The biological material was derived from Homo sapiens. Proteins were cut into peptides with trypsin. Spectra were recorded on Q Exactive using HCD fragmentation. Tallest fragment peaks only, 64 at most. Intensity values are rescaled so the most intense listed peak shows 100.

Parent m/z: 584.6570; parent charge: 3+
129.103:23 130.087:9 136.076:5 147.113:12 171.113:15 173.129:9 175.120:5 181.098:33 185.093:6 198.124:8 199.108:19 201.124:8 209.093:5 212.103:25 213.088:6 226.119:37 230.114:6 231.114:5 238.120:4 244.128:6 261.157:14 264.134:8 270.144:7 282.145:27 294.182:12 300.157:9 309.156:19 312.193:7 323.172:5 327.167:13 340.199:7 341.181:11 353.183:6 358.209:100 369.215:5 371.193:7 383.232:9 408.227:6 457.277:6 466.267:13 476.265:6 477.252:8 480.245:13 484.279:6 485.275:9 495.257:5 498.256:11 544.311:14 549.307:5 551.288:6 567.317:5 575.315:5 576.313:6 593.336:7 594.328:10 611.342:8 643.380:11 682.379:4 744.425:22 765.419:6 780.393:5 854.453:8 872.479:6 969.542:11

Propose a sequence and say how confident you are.
PTTPTIATPQTVSVPNK
Match confidence: firm

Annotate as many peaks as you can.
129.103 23 y(1)-18
130.087 9 y(1)-17
136.076 5 unknown
147.113 12 y(1)
171.113 15 a(2)
173.129 9 int TV-28
175.120 5 unknown
181.098 33 b(2)-18
185.093 6 unknown
198.124 8 int PQ-28
199.108 19 b(2)
201.124 8 int TV
209.093 5 unknown
212.103 25 int PN
213.088 6 unknown
226.119 37 int PQ
230.114 6 int QT
231.114 5 unknown
238.120 4 unknown
244.128 6 y(2)-17
261.157 14 y(2)
264.134 8 unknown
270.144 7 int ATP
282.145 27 b(3)-18
294.182 12 int PTI-18
300.157 9 b(3)
309.156 19 int TPQ-18
312.193 7 int PTI
323.172 5 unknown
327.167 13 int TPQ
340.199 7 y(3)-18
341.181 11 y(3)-17
353.183 6 unknown
358.209 100 y(3)
369.215 5 unknown
371.193 7 unknown
383.232 9 int PTIA
408.227 6 unknown
457.277 6 y(4)
466.267 13 unknown
476.265 6 y(9)-18^2+
477.252 8 unknown
480.245 13 b(5)-18
484.279 6 int PTIAT
485.275 9 y(9)^2+
495.257 5 unknown
498.256 11 b(5)
544.311 14 y(5)
549.307 5 unknown
551.288 6 unknown
567.317 5 unknown
575.315 5 unknown
576.313 6 unknown
593.336 7 b(6)-18
594.328 10 unknown
611.342 8 b(6)
643.380 11 y(6)
682.379 4 b(7)
744.425 22 y(7)
765.419 6 b(8)-18
780.393 5 unknown
854.453 8 unknown
872.479 6 y(8)
969.542 11 y(9)

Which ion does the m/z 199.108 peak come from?
m/z 199.108 corresponds to b(2), i.e. the first 2 residues (PT), charge 1+.

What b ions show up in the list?
b2, b3, b5, b6 and b7.

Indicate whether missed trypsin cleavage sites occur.
None were missed.